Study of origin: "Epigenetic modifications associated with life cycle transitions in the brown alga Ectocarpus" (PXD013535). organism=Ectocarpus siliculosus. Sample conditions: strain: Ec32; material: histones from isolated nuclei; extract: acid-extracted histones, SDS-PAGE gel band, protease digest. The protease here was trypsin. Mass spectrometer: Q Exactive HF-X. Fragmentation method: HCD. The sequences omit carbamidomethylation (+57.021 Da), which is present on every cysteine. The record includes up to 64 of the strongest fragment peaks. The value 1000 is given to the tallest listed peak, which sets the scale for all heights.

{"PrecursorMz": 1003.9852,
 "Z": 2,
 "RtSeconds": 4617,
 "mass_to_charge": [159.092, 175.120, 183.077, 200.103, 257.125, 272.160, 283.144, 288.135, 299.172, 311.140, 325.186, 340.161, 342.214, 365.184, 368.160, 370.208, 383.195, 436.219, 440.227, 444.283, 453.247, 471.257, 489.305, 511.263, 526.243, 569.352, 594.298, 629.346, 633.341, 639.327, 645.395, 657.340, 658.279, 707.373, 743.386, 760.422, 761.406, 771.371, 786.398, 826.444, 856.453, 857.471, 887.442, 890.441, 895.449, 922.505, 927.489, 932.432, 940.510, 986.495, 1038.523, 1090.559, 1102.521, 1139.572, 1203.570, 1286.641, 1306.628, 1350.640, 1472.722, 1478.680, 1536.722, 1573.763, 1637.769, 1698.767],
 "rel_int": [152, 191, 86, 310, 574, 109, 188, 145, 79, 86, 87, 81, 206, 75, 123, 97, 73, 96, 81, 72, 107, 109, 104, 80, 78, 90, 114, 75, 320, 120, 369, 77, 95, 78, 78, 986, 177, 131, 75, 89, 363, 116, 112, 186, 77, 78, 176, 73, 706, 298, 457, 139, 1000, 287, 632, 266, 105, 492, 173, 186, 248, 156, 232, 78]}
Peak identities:
| m/z | ion |
|---|---|
| 175.120 | y1 |
| 633.341 | y5 |
| 761.406 | y6 |
| 890.441 | y7 |
| 1102.521 | y9 |
| 1203.570 | y10 |
| 1350.640 | y11 |
| 1536.722 | y12 |
| 1637.769 | y13 |
| 200.103 | b2 |
| 257.125 | b3 |
| 370.208 | b4 |
| 471.257 | b5 |
| 657.340 | b6 |
| 743.386 | y6-H2O |
| 826.444 | y7-CH4SO |
| 1038.523 | y9-CH4SO |
| 1139.572 | y10-CH4SO |
| 1286.641 | y11-CH4SO |
| 1472.722 | y12-CH4SO |
| 1573.763 | y13-CH4SO |
| 183.077 | b2-NH3 |
| 453.247 | b5-H2O |
| 639.327 | b6-H2O |
| 786.398 | b7-H2O |
| 887.442 | b8-H2O |
| 342.214 | a4 |
| 629.346 | a6 |
| 272.160 | GLT internal |
| 288.135 | TW internal |
| 299.172 | QGL internal |
| 159.092 | imm(W) |
Putative peptide: AQGLTWFTPDEQPLM(ox)TR (prob. 0.99)
Mods: oxidation on M15; Calculated mass: 2005.9568 Da; Precursor mass error: -0.5 ppm; Intensity explained: 58%; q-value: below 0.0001; Organism: Ectocarpus siliculosus; Observed mass: 2005.956 Da